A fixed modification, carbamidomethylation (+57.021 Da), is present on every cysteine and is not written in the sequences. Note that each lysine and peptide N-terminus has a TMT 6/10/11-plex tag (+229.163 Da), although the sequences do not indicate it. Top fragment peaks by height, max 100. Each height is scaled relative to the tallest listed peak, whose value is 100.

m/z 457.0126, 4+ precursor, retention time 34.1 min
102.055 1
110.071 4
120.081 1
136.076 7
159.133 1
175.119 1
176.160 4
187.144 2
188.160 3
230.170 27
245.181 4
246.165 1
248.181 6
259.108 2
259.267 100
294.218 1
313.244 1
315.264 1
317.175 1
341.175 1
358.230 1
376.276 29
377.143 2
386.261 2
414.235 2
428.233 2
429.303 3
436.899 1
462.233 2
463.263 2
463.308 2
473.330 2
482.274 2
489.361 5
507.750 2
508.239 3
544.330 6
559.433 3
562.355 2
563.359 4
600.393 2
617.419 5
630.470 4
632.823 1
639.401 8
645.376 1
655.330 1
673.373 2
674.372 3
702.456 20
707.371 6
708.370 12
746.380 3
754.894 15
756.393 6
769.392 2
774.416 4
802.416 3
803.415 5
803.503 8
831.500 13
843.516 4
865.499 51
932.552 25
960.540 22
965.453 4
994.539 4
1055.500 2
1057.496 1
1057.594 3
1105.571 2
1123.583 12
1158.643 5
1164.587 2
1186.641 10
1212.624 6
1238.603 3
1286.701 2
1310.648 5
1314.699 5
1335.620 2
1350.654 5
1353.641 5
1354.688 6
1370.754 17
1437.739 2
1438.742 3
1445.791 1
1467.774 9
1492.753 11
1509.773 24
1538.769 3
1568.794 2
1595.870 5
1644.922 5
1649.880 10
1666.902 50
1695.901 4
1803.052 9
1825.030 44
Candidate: KDEEPEQIK plus a sodium ion in place of a proton (+21.982 Da), site not determined
Conf.: highly likely, 90%
Not ruled out: nothing close
Peak labels: 865.50 -> y5+; 1825.03 -> precursor+; 376.28 -> y1+; 230.17 -> cleaved tag; 932.55 -> a4+; 960.54 -> b4+; 702.46 -> b2+; 831.50 -> b3+; 1123.58 -> y7+; 803.50 -> a3+; 489.36 -> y2+; 617.42 -> y3+; 245.18 -> y2++; 994.54 -> y6+; 559.43 -> a1+; 1238.60 -> y8+; 1057.59 -> b5+; 1105.57 -> y7-H2O+; 600.39 -> y3-NH3+; 377.14 -> int(PE[Cation:Na]Q); 294.22 -> b1++; 102.06 -> imm(E)

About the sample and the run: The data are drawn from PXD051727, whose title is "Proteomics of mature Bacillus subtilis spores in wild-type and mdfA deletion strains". The sample analysed here came from Bacillus subtilis PY79. Sample conditions: strain: PY79; material: mature spores; extract: high pH reversed-phase peptide fraction; fraction: 2. The protein sample was treated with trypsin for digestion. These spectra were measured on Orbitrap Fusion.